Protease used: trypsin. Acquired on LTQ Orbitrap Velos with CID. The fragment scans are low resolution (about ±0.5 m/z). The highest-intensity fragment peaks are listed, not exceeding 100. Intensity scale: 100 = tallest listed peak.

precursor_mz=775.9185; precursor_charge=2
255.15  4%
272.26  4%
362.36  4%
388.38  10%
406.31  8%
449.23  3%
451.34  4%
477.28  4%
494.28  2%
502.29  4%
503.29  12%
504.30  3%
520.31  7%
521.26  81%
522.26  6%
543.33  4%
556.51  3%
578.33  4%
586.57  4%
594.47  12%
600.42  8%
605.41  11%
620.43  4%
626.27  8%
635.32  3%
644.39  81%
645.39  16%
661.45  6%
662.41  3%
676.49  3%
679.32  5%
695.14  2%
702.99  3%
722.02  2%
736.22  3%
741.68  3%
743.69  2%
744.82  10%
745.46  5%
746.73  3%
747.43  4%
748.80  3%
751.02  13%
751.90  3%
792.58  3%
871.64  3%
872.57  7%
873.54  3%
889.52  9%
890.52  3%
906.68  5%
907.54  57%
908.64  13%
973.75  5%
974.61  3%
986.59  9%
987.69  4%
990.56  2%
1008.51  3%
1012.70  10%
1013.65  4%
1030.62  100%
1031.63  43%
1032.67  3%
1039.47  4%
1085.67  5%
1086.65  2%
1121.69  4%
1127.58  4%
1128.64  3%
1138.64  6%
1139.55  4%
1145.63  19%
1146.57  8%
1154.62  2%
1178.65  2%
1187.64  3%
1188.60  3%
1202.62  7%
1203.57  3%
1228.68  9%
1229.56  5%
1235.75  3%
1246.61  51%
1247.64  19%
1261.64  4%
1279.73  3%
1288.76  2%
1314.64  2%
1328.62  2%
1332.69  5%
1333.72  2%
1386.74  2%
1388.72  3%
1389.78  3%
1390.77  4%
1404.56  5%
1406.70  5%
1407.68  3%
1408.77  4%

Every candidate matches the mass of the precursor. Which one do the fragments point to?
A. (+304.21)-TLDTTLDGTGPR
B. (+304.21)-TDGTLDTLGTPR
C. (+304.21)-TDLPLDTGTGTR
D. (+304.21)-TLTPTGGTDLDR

B
Counting the matched b and y ions gives 6 for A, 17 for B, 4 for C and 6 for D.

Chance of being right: 99%
Peak identities: {"y2-NH3": 255.15, "y2": 272.26, "b1": 406.31, "b2-H2O": 503.29, "b2-H2O 13C": 504.30, "b2": 521.26, "b2 13C": 522.26, "y5": 543.33, "b3": 578.33, "y6": 644.39, "y6 13C": 645.39, "b4-H2O": 661.45, "b4": 679.32, "b5": 792.58, "y8": 872.57, "y8 13C": 873.54, "b6-H2O": 889.52, "b6-H2O 13C": 890.52, "b6": 907.54, "b6 13C": 908.64, "b7-H2O": 990.56, "b7": 1008.51, "y10": 1030.62, "y10 13C": 1031.63, "b8": 1121.69, "y11-H2O": 1127.58, "y11": 1145.63, "y11 13C": 1146.57, "b9": 1178.65, "b10-H2O": 1261.64, "b10": 1279.73}